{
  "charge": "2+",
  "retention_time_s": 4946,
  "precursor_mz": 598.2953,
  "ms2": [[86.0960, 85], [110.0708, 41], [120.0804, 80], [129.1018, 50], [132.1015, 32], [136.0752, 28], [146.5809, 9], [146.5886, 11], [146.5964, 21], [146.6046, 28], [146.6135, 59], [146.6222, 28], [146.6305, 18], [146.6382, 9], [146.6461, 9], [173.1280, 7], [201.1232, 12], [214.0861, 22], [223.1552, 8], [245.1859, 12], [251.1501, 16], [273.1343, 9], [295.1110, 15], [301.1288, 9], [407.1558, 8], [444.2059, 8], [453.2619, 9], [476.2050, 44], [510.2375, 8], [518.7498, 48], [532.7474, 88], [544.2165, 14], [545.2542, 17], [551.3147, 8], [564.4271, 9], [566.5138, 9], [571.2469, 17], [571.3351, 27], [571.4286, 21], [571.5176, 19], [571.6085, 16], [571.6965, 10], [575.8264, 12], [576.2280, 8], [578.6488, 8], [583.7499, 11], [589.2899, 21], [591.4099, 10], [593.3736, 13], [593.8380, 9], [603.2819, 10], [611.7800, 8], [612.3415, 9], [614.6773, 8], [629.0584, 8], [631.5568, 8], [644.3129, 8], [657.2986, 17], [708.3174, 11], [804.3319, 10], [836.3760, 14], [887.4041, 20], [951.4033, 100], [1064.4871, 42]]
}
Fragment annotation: y(1) 132.10, y(2) 245.19, b(2) 295.11, b(4) 545.25, b(4) 2+ 273.13, b(5) 708.32, b(6) 836.38, b(7) 951.40, b(7) 2+ 476.21, b(8) 1064.49, b(8) 2+ 532.75, b(7)-CH4SO 887.40, precursor-H2O 2+ 589.29, internal-LH-CO 223.16, internal-LH 251.15, internal-HY 301.13, internal-YQD 407.16, internal-HYQD 544.22, imm. L/I 86.10, imm. H 110.07, imm. F 120.08, imm. Y 136.08
Assignment: FM[+15.9949]LHYQDLL (99%)
Elemental formula: C56H82N12O15S | Share of listed intensity explained: 52% | Backbone bonds with an ion: 6 of 8 | Protein's organism: Homo sapiens

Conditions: The biological source of the sample is Homo sapiens. Conditions of this sample: run type: fraction series; strain: SK-N-MC expressing HLA-A*02:01; material: cells; health: Ewing sarcoma; treatment: interferon gamma; dose: 100 IU/mL; time: 24 h; extract: HLA class I peptides (bb7.2 immunoprecipitation); fraction: 4. Undigested sample; no protease applied. Fragmentation by HCD; spectra measured on Orbitrap Fusion.